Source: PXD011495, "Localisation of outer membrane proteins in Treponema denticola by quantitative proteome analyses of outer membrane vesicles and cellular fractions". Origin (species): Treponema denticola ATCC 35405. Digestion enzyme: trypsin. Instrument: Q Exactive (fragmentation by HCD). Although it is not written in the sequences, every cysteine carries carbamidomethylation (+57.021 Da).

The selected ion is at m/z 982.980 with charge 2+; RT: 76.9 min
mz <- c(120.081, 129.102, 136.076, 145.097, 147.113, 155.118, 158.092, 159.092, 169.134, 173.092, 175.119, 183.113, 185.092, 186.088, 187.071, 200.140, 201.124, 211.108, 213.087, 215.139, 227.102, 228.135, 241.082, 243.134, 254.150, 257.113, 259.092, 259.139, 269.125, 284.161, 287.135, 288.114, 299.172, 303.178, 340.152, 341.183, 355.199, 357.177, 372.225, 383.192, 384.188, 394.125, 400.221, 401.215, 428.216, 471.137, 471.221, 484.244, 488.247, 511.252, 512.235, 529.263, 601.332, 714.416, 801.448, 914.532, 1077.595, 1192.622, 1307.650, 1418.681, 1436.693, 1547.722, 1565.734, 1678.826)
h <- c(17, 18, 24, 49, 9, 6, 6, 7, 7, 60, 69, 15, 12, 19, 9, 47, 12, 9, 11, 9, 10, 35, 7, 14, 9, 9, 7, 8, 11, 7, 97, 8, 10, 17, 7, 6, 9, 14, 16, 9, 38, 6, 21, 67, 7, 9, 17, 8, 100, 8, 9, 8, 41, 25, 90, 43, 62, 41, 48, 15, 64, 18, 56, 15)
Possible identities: {"TANLEEDDYISLLSPER": "secure"}
Cleavages seen: 14 of 16
Protein match: Glutamate dehydrogenase (gdhA, Q73P03)
Protein positions: 18-34
Protein's organism: Treponema denticola
Measured neutral mass: 1963.945 Da
Order not fixed by the main ion series: T1-A2, P15-E16
Peak annotations:
- imm Y, 136.076
- a2, 145.097
- y1-NH3, 158.092
- b2, 173.092
- y1, 175.119
- int IS-H2O, 183.113
- int SP, 185.092
- int AN, 186.088
- int NL-CO, 200.140
- int IS, 201.124
- int LE-CO, 215.139
- int PE, 227.102
- int NL, 228.135
- int EE-H2O, 241.082
- int LE, 243.134
- int EE, 259.092
- a3, 259.139
- b3-H2O, 269.125
- b3, 287.135
- int ANL, 299.172
- int NLE, 357.177
- a4, 372.225
- b4-NH3, 383.192
- y3-NH3, 384.188
- int DDY, 394.125
- b4, 400.221
- y3, 401.215
- int ANLE, 428.216
- y4-NH3, 471.221
- y4, 488.247
- b5-H2O, 511.252
- b5-NH3, 512.235
- b5, 529.263
- y5, 601.332
- y6, 714.416
- y7, 801.448
- y8, 914.532
- y9, 1077.595
- y10, 1192.622
- y11, 1307.650
- y12-H2O, 1418.681
- y12, 1436.693
- b14-NH3, 1547.722
- y13, 1565.734
- y14, 1678.826